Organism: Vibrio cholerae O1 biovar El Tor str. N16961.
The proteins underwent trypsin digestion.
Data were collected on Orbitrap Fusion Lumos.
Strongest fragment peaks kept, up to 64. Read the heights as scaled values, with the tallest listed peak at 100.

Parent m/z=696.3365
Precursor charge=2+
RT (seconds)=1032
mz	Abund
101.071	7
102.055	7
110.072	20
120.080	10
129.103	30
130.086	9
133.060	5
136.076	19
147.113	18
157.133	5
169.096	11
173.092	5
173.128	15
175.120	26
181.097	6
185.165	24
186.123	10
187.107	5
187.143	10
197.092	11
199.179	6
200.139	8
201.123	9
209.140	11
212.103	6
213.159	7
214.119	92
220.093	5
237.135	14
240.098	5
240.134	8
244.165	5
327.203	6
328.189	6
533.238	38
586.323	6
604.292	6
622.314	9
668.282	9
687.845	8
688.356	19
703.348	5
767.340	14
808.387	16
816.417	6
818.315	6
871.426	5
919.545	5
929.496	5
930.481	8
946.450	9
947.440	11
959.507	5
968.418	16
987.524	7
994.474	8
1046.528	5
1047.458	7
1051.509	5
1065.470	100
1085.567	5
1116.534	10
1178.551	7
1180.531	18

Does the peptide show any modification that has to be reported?
Yes, it has carbamidomethylation on C5 and carbamidomethylation on C8.

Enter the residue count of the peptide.
12 residues.

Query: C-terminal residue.
Lysine (K)

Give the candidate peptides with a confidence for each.
VNIPC(cam)GEC(cam)TLTK, 99%

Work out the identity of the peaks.
1065.470 (y9); 214.119 (b2); 533.238 (y9++); 129.103 (y1-H2O); 147.113 (y1); 968.418 (y8); 808.387 (y7); 197.092 (b2-NH3); 186.123 (a2); 130.086 (y1-NH3); 1178.551 (y10); 1047.458 (y9-H2O); 102.055 (imm E); 327.203 (b3)

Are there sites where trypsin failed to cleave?
None present.